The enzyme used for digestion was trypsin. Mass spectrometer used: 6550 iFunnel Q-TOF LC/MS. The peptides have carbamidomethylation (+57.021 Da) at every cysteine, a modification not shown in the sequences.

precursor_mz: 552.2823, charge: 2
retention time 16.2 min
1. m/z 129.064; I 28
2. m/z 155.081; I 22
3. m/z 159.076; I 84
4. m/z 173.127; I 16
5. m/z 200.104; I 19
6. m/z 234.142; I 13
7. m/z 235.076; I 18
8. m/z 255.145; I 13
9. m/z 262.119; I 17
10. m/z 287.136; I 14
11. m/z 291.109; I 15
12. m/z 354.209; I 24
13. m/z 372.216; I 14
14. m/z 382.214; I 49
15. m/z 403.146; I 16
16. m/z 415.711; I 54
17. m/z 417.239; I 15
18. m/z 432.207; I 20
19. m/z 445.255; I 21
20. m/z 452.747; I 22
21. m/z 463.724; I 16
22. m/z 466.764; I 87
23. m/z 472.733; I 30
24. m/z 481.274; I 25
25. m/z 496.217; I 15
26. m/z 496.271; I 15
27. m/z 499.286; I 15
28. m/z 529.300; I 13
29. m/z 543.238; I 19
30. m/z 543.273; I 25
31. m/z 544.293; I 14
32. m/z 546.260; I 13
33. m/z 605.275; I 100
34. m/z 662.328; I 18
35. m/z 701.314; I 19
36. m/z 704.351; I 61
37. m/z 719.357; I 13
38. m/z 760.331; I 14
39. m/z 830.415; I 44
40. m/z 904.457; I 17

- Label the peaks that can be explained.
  {"y5": 605.275, "y6 +V": 704.351, "y8 +SI": 904.457, "b2 +AG": 129.064, "b3 +A": 200.104, "b4 +S": 287.136, "b6 +IV": 499.286, "b5-H2O": 382.214, "b6-H2O": 481.274, "precursor-H2O(2+)": 543.273}

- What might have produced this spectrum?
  {"AGASIVGVNCR": 0.99}

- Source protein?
  S-methylmethionine--homocysteine S-methyltransferase BHMT2 (BHMT2, Q9H2M3), residues 199 to 209.

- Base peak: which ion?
  The ion at m/z 605.275 is y5, corresponding to the last 5 residues (GVNCR), charge 1+.

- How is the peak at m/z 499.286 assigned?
  Peak at m/z 499.286, assigned b6: the first 6 residues (AGASIV), charge 1+.

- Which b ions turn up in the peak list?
  b2, b3, b4 and b6.